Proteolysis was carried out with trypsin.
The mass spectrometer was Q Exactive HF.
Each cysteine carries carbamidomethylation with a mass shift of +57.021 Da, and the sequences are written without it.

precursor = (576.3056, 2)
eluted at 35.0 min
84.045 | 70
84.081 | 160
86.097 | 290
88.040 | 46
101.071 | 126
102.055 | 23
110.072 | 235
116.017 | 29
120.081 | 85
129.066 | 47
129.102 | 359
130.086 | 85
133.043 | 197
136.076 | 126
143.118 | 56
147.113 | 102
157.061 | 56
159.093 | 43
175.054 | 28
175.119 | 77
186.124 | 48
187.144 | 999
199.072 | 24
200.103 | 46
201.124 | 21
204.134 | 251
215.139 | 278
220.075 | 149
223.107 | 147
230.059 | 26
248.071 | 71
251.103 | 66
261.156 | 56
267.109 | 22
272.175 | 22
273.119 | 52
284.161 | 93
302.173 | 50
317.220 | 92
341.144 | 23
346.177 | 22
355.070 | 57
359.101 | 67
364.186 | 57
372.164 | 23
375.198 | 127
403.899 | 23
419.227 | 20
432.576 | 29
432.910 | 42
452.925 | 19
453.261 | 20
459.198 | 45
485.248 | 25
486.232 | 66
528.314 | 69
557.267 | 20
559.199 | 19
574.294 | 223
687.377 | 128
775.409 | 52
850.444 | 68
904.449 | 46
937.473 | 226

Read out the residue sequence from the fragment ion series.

The 2+ precursor at m/z 576.3056 corresponds to a neutral mass of 1150.597 Da.

Reading from the C-terminal end, the y series starts at water plus a proton (19.018):
y1 147.113: +128.095 = K
y2 261.156: +114.043 = N
y3 375.198: +114.042 = N
y5 574.294: +199.096 = a gap that may be A + Q (this step gives no order)
y6 687.377: +113.083 = L/I
y7 850.444: +163.067 = Y
y8 937.473: +87.029 = S
Step from the last y ion to MH+: 214.13 = a gap that may be L/I + T (this step gives no order)

Beginning at a proton (1.007), read the b ions from the N-terminus:
b2 215.139: +214.132 = a gap that may be L/I + T (this step gives no order)
b3 302.173: +87.034 = S

These singly charged ions give only part of the sequence: (214.132 Da)SYL(199.096 Da)NNK. Any L could be I.

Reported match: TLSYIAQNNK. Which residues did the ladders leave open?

214.132 = TL (calculated 214.132)
199.096 = AQ (calculated 199.096)
The peptide's calculated mass is 1150.598 Da.

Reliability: 99%
Assigned peaks: y1 +K (147.113), y2 +N (261.156), y3 +N (375.198), y5 +AQ (574.294), y6 +I (687.377), y7 +Y (850.444), y8 +S (937.473), b2 +TL (215.139), b3 +S (302.173), y1-H2O (129.102), y1-NH3 (130.086), y4-H2O (485.248), y4-NH3 (486.232), y5-NH3 (557.267), b3-H2O (284.161), a2 (187.144), int AQ (200.103), int LS (201.124), int SY-CO (223.107), int SY (251.103), int LSY-H2O (346.177), int LSY (364.186), Q-NH3 immonium (84.045), K-NH3 immonium (84.081), L/I immonium (86.097), Q immonium (101.071), Y immonium (136.076)